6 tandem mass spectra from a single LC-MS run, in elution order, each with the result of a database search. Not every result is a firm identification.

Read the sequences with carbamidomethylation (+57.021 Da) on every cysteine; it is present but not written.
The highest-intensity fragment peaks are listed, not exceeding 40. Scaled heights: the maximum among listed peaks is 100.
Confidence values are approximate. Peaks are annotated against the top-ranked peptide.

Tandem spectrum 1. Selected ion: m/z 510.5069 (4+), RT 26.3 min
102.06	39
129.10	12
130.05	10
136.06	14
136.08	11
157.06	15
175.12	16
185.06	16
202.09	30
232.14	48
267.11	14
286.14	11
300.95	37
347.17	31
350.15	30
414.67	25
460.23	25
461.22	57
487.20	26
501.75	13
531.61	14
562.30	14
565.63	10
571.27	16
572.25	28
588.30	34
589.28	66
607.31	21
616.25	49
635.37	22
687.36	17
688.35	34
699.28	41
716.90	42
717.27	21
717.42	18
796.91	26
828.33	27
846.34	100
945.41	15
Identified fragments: y12^2 (716.90) | y3 (347.17) | b2 (202.09) | y13^2 (796.91) | y16^4 (460.23) | y11^2 (635.37) | y1 (175.12) | b2-NH3 (185.06) | y13^3 (531.61) | y5 (562.30) | Imm-Y (136.08)
Proposed sequence: SNSGTCYNQRPIVSKGDR (prob. 0.90)
PTMs: only the fixed ones
Cleavages seen: 7 of 17
Protein: DNA-directed RNA polymerase subunit beta (rpoB, A0AAW8RC42)
Protein's organism: Carnobacterium divergens

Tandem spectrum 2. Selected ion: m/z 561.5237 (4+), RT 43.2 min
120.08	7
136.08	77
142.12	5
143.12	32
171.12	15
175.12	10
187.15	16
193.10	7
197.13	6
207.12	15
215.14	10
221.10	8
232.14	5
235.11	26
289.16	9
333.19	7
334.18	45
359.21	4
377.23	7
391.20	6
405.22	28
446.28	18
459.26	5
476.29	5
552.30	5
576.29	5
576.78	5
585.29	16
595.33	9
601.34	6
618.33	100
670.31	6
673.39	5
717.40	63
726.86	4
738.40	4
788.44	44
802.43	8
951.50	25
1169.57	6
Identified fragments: Imm-Y (136.08) | y1 (175.12) | y5 (601.34) | y11^2 (670.31) | y12^2 (726.86) | y6 (738.40)
Proposed sequence: QMGDM[Oxidation]VIIDDYAHHPSEIR (prob. 0.50); alternatively QM[Oxidation]GDMVIIDDYAHHPSEIR (prob. 0.40)
Protein: UDP-N-acetylmuramate--L-alanine ligase (murC, A0AAW8RB66)
Protein's organism: Carnobacterium divergens
Likely also present: GIYAVGDITGR, charge 2, m/z 561.31; its peaks: b2 (171.12) | y2 (232.14) | y3 (333.19) | b3 (334.18) | b4 (405.22) | y4 (446.28) | y6 (618.33) | y7 (717.40) | y8 (788.44) | y9 (951.50)

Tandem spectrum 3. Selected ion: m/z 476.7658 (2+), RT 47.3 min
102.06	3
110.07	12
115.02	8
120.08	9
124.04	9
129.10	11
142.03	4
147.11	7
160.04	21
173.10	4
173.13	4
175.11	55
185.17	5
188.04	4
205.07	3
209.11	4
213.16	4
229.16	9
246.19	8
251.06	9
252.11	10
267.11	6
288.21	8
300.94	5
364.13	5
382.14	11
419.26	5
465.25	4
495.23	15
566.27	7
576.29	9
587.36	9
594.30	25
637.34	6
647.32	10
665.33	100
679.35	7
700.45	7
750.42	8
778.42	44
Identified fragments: b6 (665.33) | y2 (175.11) | b7 (778.42) | b5 (594.30) | b4 (495.23) | Imm-H (110.07) | b3 (382.14) | b6-H2O (647.32) | b5-H2O (576.29) | a7 (750.42) | a6 (637.34) | b2 (267.11) | b3-H2O (364.13) | int. LV-CO (185.17) | int. HDLV (465.25) | int. LV (213.16) | a1 (102.06)
Proposed sequence: EHDLVAIVG (prob. 0.99)
PTMs: none
Cleavages seen: 6 of 8
Protein: Co-chaperonin GroES (groES, A0A2R7ZWK1)
Protein's organism: Carnobacterium divergens

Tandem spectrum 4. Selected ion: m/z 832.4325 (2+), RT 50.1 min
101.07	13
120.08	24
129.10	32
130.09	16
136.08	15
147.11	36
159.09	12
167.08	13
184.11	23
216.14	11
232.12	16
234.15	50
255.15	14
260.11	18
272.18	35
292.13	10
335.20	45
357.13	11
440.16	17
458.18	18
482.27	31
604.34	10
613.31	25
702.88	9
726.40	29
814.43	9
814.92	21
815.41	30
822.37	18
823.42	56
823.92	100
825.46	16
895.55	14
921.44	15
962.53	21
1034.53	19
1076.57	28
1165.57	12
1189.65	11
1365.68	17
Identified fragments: parent-NH3^2 (823.92) | parent-H2O^2 (823.42) | y2 (234.15) | y3 (335.20) | y1 (147.11) | y1-H2O (129.10) | y4 (482.27) | y6 (726.40) | y9 (1076.57) | y5 (613.31) | Imm-F (120.08) | y8 (962.53) | b9-NH3 (1034.53) | b2 (260.11) | b7-NH3 (822.37) | b4-NH3 (458.18) | a2 (232.12) | y1-NH3 (130.09) | y7 (825.46) | b8-NH3 (921.44) | a1 (101.07) | b10-NH3 (1165.57) | y2-H2O (216.14) | y10 (1189.65) | b3-NH3 (357.13) | y12^2 (702.88)
Proposed sequence: QMNTLNHVLMFTSK (prob. 0.99)
PTMs: none
Cleavages seen: 11 of 13
Protein: DNA topoisomerase 4 subunit A (parC, A0AAW8RC34)
Protein's organism: Carnobacterium divergens

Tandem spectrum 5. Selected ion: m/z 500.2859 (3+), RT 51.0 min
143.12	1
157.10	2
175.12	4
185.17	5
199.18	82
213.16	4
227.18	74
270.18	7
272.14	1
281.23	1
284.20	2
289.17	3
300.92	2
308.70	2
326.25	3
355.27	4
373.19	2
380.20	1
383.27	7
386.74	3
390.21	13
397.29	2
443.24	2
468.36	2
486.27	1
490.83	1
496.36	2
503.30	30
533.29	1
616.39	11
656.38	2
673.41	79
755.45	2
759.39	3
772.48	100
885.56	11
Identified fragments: y1 (175.12) | y6 (759.39) | y2 (289.17) | y2-NH3 (272.14) | y4 (533.29) | y6^2 (380.20)
Proposed sequence: KLAWLQPELMNR (prob. 0.90)
PTMs: none
Cleavages seen: 4 of 11
Likely also present: ILVGILTNR, charge 2, m/z 499.83; its peaks: b2 (227.18) | b3 (326.25) | b4 (383.27) | y3 (390.21) | b5 (496.36) | y4 (503.30) | y5 (616.39) | y6 (673.41) | y7 (772.48) | y8 (885.56)

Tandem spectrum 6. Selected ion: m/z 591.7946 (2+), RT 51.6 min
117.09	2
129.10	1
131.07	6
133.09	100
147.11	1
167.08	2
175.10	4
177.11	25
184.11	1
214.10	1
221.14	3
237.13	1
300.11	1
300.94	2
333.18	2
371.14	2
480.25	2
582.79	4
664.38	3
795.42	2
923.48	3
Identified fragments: parent-H2O^2 (582.79) | y9 (923.48) | y6 (664.38) | y7 (795.42) | b4-NH3 (371.14) | y4 (480.25) | y3 (333.18) | b3-NH3 (300.11) | y1-H2O (129.10) | y1 (147.11)
Proposed sequence: QMGAMALFGEK (prob. 0.90)
PTMs: none
Cleavages seen: 6 of 10
Protein: Alanine--tRNA ligase (alaS, A0AAW8RDL1)
Protein's organism: Carnobacterium divergens

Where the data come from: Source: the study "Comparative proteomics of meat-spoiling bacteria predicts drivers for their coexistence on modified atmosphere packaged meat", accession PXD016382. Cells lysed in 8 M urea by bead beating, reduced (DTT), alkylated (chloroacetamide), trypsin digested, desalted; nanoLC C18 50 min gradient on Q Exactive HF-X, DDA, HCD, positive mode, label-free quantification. Sample conditions: material: bacterial cells; medium: meat simulation medium; time: exponential growth phase. Proteins were subjected to digestion with trypsin. Acquisition details: instrument Q Exactive HF-X, fragmentation HCD.